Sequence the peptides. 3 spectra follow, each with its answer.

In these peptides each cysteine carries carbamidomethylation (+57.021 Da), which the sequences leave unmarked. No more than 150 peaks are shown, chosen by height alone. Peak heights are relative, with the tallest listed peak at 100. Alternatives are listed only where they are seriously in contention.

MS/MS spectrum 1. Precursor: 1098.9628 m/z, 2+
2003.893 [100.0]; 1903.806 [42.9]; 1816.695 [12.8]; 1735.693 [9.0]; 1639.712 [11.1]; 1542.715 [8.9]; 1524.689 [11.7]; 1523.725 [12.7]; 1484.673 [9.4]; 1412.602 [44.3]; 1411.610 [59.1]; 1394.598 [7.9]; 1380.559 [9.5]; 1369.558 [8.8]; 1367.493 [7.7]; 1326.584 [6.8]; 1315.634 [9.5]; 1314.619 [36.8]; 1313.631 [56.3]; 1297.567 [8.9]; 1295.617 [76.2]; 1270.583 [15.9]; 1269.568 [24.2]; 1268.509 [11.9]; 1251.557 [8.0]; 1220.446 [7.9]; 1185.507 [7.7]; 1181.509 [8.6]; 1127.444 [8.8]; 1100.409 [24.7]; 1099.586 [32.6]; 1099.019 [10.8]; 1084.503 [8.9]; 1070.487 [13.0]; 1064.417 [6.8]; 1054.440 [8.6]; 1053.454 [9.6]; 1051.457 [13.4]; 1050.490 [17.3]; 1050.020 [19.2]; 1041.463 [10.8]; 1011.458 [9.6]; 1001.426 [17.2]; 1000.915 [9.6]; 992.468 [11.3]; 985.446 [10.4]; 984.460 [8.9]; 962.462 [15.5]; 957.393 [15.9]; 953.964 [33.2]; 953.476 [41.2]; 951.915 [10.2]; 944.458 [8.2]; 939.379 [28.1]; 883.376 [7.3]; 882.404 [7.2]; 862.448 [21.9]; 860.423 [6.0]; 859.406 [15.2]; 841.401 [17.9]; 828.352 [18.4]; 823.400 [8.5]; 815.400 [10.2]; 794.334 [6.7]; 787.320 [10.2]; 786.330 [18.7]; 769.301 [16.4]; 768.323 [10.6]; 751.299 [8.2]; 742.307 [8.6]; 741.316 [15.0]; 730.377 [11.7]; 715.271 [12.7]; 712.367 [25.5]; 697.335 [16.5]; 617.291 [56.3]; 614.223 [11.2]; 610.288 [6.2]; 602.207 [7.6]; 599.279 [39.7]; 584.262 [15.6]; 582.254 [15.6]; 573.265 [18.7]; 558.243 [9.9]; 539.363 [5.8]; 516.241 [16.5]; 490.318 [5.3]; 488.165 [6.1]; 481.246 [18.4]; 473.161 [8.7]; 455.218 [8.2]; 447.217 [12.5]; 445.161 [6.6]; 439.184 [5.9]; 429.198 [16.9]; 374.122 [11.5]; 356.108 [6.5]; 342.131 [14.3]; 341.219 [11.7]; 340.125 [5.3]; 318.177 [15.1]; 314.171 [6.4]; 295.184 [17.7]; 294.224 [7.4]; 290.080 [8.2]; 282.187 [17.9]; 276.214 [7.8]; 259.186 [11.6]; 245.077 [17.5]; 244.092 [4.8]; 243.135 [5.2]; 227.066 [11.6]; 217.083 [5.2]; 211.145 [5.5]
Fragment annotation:
  318.18 y3
  447.22 y4
  614.22 y5
  715.27 y6
  828.35 y7
  957.39 y8
  1070.49 y9
  1411.61 y12
  1639.71 y15
  314.17 b3
  429.20 b4
  558.24 b5
  786.33 b8
  883.38 b9
  1127.44 b11
  1369.56 b13
  516.24 y5-H3PO4
  617.29 y6-H3PO4
  730.38 y7-H3PO4
  859.41 y8-H3PO4
  939.38 y8-H2O
  1053.45 y9-NH3
  1181.51 y10-H2O
  1313.63 y12-H3PO4
  1394.60 y12-NH3
  1484.67 y14-H3PO4
  1054.44 y19-H2O++
  768.32 b8-H2O
  769.30 b8-NH3
  244.09 internal-EGG
  342.13 internal-PDE
  356.11 internal-EDE-H2O
  374.12 internal-EDE
  455.22 internal-PDEI
  1412.60 y12 isotope
Top hit: AIEDEGGNPDEIEITS(+79.97)EGNK
Confidence in the match: 0.99

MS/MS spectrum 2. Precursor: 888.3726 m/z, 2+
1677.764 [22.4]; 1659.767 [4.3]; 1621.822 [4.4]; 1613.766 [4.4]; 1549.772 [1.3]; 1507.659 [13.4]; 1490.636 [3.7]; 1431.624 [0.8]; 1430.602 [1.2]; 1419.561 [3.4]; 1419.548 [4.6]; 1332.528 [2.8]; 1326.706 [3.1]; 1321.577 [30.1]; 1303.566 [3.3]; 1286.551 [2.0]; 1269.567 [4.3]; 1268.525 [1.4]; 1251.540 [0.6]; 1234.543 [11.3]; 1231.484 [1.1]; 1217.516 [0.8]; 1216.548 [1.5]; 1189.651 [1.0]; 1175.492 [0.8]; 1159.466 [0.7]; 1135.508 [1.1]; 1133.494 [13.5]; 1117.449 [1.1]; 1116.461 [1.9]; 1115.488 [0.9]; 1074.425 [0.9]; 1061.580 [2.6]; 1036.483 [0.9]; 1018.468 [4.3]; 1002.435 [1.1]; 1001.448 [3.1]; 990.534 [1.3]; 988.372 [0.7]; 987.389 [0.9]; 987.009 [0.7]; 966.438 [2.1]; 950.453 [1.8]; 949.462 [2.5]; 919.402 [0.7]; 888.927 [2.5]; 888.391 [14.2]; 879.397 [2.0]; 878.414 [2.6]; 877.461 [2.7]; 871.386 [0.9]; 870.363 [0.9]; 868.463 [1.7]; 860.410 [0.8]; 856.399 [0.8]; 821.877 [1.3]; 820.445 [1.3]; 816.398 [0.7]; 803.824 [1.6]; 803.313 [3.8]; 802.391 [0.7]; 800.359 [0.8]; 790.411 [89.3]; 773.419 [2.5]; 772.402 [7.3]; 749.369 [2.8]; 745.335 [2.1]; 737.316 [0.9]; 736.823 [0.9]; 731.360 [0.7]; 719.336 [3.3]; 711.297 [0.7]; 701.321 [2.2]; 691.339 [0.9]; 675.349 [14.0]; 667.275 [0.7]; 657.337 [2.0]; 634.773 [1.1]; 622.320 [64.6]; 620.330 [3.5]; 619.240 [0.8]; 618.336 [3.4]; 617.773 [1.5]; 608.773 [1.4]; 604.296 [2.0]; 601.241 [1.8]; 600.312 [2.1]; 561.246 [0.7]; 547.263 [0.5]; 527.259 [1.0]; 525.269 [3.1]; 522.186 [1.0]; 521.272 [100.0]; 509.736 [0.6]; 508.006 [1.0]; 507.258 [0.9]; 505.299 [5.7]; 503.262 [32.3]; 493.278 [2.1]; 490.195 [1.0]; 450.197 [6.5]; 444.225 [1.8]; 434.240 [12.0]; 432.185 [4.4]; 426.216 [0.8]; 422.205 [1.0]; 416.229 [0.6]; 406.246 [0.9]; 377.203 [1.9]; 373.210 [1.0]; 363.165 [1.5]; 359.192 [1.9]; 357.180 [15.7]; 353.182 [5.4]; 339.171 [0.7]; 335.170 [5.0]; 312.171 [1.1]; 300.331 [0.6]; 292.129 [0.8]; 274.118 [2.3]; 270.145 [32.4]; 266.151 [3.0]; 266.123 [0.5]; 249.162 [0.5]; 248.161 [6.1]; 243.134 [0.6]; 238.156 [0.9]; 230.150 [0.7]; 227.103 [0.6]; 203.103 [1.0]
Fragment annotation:
  248.16 y2
  377.20 y3
  505.30 y4
  620.33 y5
  749.37 y6
  878.41 y7
  949.46 y8
  1116.46 y9
  1231.48 y10
  1332.53 y11
  1419.55 y12
  803.31 y13++
  444.23 b4
  230.15 y2-H2O
  359.19 y3-H2O
  731.36 y6-H2O
  860.41 y7-H2O
  1018.47 y9-H3PO4
  509.74 y9-H3PO4++
  1133.49 y10-H3PO4
  1234.54 y11-H3PO4
  617.77 y11-H3PO4++
  1321.58 y12-H3PO4
  1507.66 y13-H3PO4
  426.22 b4-H2O
  527.26 b5-H2O
  800.36 b8-H3PO4
  1430.60 b13-H3PO4
  416.23 a4
  249.16 y2 isotope
Top hit: GLWSTDS(+79.97)AEEDKETK
Confidence in the match: 0.99

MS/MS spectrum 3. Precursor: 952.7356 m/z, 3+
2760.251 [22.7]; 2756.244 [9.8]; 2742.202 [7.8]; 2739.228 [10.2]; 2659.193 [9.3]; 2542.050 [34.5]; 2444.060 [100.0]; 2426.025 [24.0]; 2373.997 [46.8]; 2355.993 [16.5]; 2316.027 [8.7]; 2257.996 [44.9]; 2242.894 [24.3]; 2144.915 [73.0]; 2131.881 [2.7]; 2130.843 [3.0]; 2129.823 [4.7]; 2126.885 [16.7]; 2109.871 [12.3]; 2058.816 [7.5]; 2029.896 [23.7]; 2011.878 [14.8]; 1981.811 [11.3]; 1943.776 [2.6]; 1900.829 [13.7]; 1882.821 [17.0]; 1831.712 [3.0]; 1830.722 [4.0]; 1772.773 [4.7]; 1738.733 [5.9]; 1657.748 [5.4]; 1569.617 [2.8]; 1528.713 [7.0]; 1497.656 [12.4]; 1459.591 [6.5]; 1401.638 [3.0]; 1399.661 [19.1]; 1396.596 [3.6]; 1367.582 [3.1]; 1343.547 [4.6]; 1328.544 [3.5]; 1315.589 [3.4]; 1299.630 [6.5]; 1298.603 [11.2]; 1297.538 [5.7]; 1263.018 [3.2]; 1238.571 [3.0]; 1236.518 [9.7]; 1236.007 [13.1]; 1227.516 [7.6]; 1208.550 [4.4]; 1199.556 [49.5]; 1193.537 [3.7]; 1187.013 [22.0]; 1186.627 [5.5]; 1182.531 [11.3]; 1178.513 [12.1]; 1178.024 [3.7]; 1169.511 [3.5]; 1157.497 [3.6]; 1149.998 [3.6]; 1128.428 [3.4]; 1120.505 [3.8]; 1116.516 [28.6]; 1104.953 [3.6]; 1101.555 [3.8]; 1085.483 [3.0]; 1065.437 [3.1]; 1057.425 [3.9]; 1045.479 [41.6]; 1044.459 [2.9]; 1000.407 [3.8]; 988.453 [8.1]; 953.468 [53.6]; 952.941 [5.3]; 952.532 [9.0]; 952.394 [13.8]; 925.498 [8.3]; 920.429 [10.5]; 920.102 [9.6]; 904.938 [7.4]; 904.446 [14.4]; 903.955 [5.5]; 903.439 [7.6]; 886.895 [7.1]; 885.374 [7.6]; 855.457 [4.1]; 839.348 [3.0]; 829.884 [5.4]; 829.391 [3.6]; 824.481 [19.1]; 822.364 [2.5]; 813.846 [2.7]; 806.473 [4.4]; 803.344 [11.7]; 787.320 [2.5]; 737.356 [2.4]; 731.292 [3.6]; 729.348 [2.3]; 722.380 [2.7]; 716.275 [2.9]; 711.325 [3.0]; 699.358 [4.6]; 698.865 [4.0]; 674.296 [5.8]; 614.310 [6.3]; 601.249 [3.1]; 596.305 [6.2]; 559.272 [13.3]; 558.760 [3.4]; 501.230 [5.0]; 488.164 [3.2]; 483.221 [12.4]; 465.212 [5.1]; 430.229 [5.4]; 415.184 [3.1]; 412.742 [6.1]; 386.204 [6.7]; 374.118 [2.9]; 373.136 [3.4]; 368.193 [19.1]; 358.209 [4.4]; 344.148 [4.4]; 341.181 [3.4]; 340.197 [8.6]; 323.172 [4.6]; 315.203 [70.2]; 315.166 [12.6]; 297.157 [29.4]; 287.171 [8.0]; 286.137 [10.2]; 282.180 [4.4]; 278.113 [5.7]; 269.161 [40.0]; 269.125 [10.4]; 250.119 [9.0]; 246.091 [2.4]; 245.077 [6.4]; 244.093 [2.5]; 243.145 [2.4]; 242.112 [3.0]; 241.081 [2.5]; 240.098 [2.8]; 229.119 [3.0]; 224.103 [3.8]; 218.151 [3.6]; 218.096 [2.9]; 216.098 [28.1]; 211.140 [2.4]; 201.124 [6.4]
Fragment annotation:
  218.15 y2
  315.20 y3
  430.23 y4
  559.27 y5
  674.30 y6
  803.34 y7
  988.45 y9
  1045.48 y10
  1116.52 y11
  558.76 y11++
  1297.54 y12
  1396.60 y13
  1497.66 y14
  813.85 y15++
  2242.89 y20
  2355.99 y21
  1236.01 y22++
  2542.05 y23
  216.10 b3
  315.17 b4
  386.20 b5
  501.23 b6
  614.31 b7
  729.35 b8
  201.12 y2-NH3
  1199.56 y12-H3PO4
  1298.60 y13-H3PO4
  1399.66 y14-H3PO4
  1528.71 y15-H3PO4
  1657.75 y16-H3PO4
  1738.73 y16-NH3
  829.39 y16-H3PO4++
  1772.77 y17-H3PO4
  886.90 y17-H3PO4++
  1900.83 y18-H3PO4
  1981.81 y18-NH3
  2029.90 y19-H3PO4
  2109.87 y19-H2O
  2144.92 y20-H3PO4
  2258.00 y21-H3PO4
  1187.01 y22-H3PO4++
  1263.02 y23-NH3++
  297.16 b4-H2O
  368.19 b5-H2O
  483.22 b6-H2O
  596.31 b7-H2O
  711.33 b8-H2O
  2444.06 b24-H3PO4
  287.17 a4
  358.21 a5
  229.12 internal-DL
  243.15 internal-GGK
  244.09 internal-QD
  245.08 internal-DE
  344.15 internal-DLD
  373.14 internal-DEQ
  374.12 internal-DEE
  415.18 internal-ADLD
  488.16 internal-DEQD
  1236.52 y22++ isotope
Top hit: GGTVADLDEQDEETVT(+79.97)AGGKEDEDPAK
Confidence in the match: 0.99

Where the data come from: The sample is from Homo sapiens. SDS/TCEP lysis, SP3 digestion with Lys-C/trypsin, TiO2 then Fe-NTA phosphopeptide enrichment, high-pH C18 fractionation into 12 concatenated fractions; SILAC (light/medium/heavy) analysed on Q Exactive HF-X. The digesting enzyme was trypsin. Measurements were performed with Q Exactive HF-X as the instrument. Multiply charged fragments may be listed at their singly charged m/z, since the data were charge-deconvoluted.